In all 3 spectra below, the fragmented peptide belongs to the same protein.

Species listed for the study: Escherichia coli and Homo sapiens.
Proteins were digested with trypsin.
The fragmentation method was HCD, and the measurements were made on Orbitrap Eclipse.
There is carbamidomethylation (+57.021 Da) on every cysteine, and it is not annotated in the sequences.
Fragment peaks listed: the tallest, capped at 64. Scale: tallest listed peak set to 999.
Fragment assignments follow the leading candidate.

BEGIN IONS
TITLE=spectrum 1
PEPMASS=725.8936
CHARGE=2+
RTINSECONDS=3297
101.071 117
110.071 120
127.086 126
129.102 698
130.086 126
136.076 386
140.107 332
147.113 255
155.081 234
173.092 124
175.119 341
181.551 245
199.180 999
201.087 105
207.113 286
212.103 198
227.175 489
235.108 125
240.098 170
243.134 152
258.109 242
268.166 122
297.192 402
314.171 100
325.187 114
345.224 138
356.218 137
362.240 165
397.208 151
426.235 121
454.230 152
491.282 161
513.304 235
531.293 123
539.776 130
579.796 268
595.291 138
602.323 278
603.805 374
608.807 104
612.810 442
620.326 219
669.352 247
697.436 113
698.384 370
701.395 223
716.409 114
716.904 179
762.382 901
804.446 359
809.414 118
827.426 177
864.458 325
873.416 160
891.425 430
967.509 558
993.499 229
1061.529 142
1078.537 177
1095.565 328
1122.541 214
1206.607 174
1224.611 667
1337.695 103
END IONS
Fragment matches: a2 199.180; y1-H2O 129.102; y9 1224.611; y7 967.509; b2 227.175; y9++ 612.810; immonium Y 136.076; y9-H2O++ 603.805; y6 804.446; y8 1095.565; y1 147.113; y10++ 669.352; int. EQ 258.109; y5 620.326; y8-NH3 1078.537; y9-H2O 1206.607; int. EQ-H2O 240.098; y3 362.240; y4 491.282; int. LE 243.134; b3 356.218; y8-NH3++ 539.776; y1-NH3 130.086; immonium Q 101.071; y10 1337.695; int. K[Propionyl]E 314.171
Proposed sequence: LLEQYK[Propionyl]EESKK, very likely

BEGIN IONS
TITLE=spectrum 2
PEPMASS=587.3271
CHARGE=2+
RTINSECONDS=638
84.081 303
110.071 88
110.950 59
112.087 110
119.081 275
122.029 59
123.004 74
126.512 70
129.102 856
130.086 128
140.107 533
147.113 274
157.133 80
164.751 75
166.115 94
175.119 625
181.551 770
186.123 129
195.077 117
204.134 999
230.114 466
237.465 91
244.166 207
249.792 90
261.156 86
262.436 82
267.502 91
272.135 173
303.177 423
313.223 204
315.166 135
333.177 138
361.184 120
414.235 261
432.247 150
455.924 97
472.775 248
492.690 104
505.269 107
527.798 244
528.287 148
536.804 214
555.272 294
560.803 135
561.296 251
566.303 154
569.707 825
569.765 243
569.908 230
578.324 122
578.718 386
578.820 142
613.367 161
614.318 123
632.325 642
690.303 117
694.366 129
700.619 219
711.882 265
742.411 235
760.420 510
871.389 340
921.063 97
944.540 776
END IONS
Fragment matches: y2 204.134; y1-H2O 129.102; y8 944.540; y6 632.325; y7 760.420; b2 230.114; immonium K-NH3 84.081; y1 147.113; b3 414.235; y8++ 472.775; y9-H2O++ 527.798; b6 742.411; y9++ 536.804; int. K[Propionyl]K 313.223; b5 613.367; y4 432.247; y9-NH3++ 528.287; prec-NH3++ 578.820; y3 333.177; y3-H2O 315.166; y2-H2O 186.123; y1-NH3 130.086; y6-H2O 614.318; prec-H2O++ 578.324; b9-H2O++ 505.269
Proposed sequence: TQK[Propionyl]KAEVEGK, very likely

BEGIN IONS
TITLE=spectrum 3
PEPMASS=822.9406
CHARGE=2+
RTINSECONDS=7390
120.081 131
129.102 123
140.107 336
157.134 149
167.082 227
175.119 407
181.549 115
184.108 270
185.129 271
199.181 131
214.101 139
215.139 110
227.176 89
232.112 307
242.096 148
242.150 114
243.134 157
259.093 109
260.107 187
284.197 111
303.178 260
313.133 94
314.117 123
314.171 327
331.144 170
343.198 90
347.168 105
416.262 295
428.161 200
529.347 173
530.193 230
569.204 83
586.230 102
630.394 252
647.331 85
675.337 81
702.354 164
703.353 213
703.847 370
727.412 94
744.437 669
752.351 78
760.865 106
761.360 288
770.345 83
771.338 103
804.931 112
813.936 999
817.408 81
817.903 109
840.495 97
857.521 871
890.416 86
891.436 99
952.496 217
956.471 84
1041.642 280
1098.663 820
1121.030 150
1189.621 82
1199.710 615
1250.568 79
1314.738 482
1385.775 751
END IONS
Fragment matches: prec-H2O++ 813.936; y7 857.521; y9 1098.663; y12 1385.775; y6 744.437; y10 1199.710; y11 1314.738; y1 175.119; a2 232.112; y3 416.262; y8 1041.642; y2 303.178; y5 630.394; b5-NH3 530.193; b4-H2O 428.161; b2 260.107; y4 529.347; b3 331.144; b2-H2O 242.096; int. LL-CO 199.181; b3-NH3 314.117; int. GK[Propionyl] 242.150; int. TL 215.139; b7-NH3 771.338; b6-H2O 586.230; y7-NH3 840.495; y6-NH3 727.412; b3-H2O 313.133; int. TGK[Propionyl] 343.198; int. LL 227.176; b7-H2O 770.345
Proposed sequence: QMADTGK[Propionyl]LNTLLQR, very likely

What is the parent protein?
Heterogeneous nuclear ribonucleoprotein U (HNRNPU, Q00839, Homo sapiens).

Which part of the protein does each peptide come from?
QMADTGKLNTLLQR (545-558), TQKKAEVEGK (617-626), LLEQYKEESKK (665-675).

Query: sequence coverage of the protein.
Together they cover 35 out of 825 residues (4%).